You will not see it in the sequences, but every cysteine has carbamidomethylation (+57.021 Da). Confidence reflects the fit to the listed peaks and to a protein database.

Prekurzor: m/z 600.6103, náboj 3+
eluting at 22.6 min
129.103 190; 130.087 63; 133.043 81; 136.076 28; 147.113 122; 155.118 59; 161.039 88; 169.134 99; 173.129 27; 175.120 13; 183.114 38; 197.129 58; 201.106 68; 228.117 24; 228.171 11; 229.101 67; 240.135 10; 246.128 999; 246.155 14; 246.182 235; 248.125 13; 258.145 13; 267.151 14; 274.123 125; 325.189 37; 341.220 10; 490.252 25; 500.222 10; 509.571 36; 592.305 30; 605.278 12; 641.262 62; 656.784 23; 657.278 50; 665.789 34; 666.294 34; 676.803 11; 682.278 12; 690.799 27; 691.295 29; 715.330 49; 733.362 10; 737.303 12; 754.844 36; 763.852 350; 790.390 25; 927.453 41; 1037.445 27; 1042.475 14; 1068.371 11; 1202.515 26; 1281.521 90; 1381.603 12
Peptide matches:
#1 CIPVQCDHGKDEDVK - high, 99%
Mods: only the fixed ones
Elemental formula: C73H118N22O27S2
Monoisotopic mass: 1798.7978 Da
Precursor error: +6.2 ppm
Intensity explained: 77%
Bond coverage: 11 of 14
Protein: Dehydrogenase/reductase SDR family member 1 (NEMVEDRAFT_v1g172704, A7SP30)
Location: 61-75
Precursor neutral mass: 1798.809 Da
Order not fixed by the main ion series: C1-I2, G9-K10, E12-D13
Peak annotations: 246.13 is a2, 763.85 is y13^2, 246.18 is y2, 129.10 is y1-H2O, 274.12 is b2, 147.11 is y1, 169.13 is int(PV-CO), 133.04 is a1, 130.09 is y1-NH3, 197.13 is int(PV), 657.28 is y11-NH3^2, 715.33 is y12^2, 927.45 is y8, 325.19 is int(PVQ), 754.84 is y13-H2O^2, 509.57 is y13^3, 666.29 is y11^2 isotope, 665.79 is y11^2, 1202.52 is y10, 790.39 is y7, 490.25 is y4, 656.78 is y11-H2O^2, 1042.48 is y9, 737.30 is int(PVQCDH), 605.28 is y5, 228.17 is y2-H2O

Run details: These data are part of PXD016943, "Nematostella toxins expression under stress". The sample was obtained from Nematostella vectensis. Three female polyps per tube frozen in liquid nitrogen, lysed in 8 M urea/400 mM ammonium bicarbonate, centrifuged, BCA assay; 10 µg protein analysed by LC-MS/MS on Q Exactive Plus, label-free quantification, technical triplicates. Experimental condition: material: whole polyps (3 females pooled); strain: North Carolina population; treatment: control (20 °C, normal conditions). Proteins were proteolysed with trypsin. Ion dissociation was performed by HCD.